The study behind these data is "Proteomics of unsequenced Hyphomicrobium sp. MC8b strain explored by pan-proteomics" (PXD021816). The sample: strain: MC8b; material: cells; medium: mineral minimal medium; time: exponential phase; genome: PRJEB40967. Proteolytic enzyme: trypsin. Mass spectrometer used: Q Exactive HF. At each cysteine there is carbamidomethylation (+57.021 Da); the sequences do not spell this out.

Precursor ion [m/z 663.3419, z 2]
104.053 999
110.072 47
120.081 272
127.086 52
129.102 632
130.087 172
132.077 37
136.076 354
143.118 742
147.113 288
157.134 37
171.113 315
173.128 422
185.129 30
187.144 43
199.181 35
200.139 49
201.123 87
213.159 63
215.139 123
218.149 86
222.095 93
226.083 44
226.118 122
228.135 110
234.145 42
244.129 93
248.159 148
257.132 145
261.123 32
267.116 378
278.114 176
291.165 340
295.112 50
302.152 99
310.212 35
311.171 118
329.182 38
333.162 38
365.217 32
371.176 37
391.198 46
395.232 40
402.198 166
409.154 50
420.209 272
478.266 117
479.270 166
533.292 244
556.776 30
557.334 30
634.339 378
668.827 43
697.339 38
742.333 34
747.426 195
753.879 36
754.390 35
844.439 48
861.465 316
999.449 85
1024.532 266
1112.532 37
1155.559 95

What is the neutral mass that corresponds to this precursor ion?
Multiplying (m/z − 1.00728) by 2 gives a neutral mass of 1324.669 Da.

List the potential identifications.
GLMYNLTLEGSK (secure, 99%)

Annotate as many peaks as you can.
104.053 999 imm M
110.072 47 ?
120.081 272 ?
127.086 52 ?
129.102 632 y1-H2O
130.087 172 y1-NH3
132.077 37 ?
136.076 354 imm Y
143.118 742 a2
147.113 288 y1
157.134 37 ?
171.113 315 b2
173.128 422 ?
185.129 30 ?
187.144 43 LT-CO internal
199.181 35 ?
200.139 49 NL-CO internal
201.123 87 ?
213.159 63 ?
215.139 123 LT internal
218.149 86 ?
222.095 93 ?
226.083 44 ?
226.118 122 ?
228.135 110 NL internal
234.145 42 y2
244.129 93 ?
248.159 148 ?
257.132 145 ?
261.123 32 ?
267.116 378 MY-CO internal
278.114 176 YN internal
291.165 340 y3
295.112 50 MY internal
302.152 99 b3
310.212 35 ?
311.171 118 NLT-H2O internal
329.182 38 NLT internal
333.162 38 ?
365.217 32 ?
371.176 37 ?
391.198 46 YNL internal
395.232 40 ?
402.198 166 y4-H2O
409.154 50 MYN internal
420.209 272 y4
478.266 117 ?
479.270 166 ?
533.292 244 y5
556.776 30 ?
557.334 30 ?
634.339 378 y6
668.827 43 ?
697.339 38 ?
742.333 34 ?
747.426 195 y7
753.879 36 ?
754.390 35 ?
844.439 48 y8-NH3
861.465 316 y8
999.449 85 ?
1024.532 266 y9
1112.532 37 ?
1155.559 95 y10

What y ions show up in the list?
y1, y2, y3, y4, y5, y6, y7, y8, y9 and y10.